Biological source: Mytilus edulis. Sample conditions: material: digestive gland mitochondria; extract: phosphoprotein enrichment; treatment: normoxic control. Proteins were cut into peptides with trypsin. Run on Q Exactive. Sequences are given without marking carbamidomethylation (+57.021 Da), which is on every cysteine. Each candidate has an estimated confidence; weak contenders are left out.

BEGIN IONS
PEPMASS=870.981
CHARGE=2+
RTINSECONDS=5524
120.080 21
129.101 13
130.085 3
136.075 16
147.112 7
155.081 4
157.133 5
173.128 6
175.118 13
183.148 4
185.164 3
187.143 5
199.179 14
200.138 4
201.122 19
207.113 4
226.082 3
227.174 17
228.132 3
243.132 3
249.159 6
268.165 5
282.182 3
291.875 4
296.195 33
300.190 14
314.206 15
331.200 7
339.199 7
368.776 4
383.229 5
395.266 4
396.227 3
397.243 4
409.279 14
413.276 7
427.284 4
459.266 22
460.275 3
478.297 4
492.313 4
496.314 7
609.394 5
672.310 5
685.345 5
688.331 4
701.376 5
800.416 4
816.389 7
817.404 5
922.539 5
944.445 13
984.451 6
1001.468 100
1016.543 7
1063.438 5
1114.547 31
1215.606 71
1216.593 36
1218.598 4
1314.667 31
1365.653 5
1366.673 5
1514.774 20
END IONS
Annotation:
y9: 1001.468
y11: 1215.606
b3-18: 296.195
y12: 1314.667
y10: 1114.547
y4: 459.266
y14: 1514.774
int IS: 201.122
b2: 227.174
b3: 314.206
a2: 199.179
b4-18: 409.279
int SLV: 300.190
y1: 175.118
y8: 944.445
y7: 816.389
y3: 331.200
y9-17: 984.451
int IS-28: 173.128
b6-18: 609.394
y6: 688.331
b4: 427.284
Peptide: IISLVTIGQQNDQGVR [0.99]
Modified residues: none
Chemical formula: C74H129N23O25
Calculated monoisotopic mass: 1739.9530 Da
Precursor neutral mass: 1739.947 Da